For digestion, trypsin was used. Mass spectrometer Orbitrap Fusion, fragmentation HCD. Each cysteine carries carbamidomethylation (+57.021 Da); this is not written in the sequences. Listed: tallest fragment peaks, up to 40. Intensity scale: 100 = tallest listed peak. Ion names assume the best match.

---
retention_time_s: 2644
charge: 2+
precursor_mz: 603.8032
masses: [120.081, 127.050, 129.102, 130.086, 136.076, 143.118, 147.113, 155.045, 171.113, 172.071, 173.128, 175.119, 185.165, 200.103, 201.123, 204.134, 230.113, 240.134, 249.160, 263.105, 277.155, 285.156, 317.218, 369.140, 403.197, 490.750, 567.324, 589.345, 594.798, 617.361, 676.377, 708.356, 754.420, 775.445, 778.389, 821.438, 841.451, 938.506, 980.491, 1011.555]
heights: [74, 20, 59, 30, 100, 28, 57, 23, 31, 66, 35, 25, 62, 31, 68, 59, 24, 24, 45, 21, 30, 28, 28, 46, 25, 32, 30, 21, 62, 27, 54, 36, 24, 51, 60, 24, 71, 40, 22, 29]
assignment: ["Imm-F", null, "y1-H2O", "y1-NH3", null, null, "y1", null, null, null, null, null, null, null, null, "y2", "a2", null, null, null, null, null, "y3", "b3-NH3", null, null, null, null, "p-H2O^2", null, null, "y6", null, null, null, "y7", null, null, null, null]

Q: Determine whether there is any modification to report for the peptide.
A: None to report.

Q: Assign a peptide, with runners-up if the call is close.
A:
1) QEQLDEFLGK, probability 0.99

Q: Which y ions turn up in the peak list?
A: y1, y2, y3, y6 and y7.